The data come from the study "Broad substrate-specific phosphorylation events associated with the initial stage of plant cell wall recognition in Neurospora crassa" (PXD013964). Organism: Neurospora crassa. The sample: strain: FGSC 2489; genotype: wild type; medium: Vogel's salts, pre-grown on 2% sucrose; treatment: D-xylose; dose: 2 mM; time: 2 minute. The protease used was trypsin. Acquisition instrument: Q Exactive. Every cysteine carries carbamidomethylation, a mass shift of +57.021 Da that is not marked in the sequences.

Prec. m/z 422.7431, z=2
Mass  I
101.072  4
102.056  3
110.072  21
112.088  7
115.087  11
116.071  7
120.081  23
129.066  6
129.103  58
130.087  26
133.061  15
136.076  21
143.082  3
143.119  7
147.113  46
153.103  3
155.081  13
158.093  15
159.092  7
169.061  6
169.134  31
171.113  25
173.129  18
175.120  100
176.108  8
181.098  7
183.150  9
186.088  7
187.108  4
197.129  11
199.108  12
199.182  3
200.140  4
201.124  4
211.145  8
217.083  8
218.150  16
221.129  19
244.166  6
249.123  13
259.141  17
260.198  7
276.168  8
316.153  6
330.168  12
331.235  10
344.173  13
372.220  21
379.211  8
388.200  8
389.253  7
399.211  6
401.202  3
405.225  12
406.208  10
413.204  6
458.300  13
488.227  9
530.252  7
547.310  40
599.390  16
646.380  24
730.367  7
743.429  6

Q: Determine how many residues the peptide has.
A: Length: 8 residues.

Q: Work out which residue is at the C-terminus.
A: Lysine, K.

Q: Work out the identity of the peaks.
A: 147.113 is y1 | 218.150 is y2 | 331.235 is y3 | 547.310 is y5 | 646.380 is y6 | 743.429 is y7 | 372.220 is y7²⁺ | 199.108 is b2 | 129.103 is y1-H2O | 130.087 is y1-NH3 | 200.140 is y2-H2O | 201.124 is y2-NH3 | 181.098 is b2-H2O | 171.113 is a2 | 316.153 is internal VSE | 330.168 is internal SEL | 401.202 is internal SELA | 413.204 is internal PVSE | 102.056 is imm. E

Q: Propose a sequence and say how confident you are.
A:
- TPVSELAK - 0.99

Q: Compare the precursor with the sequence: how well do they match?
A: +1.7 ppm, based on a calculated m/z of 422.7424.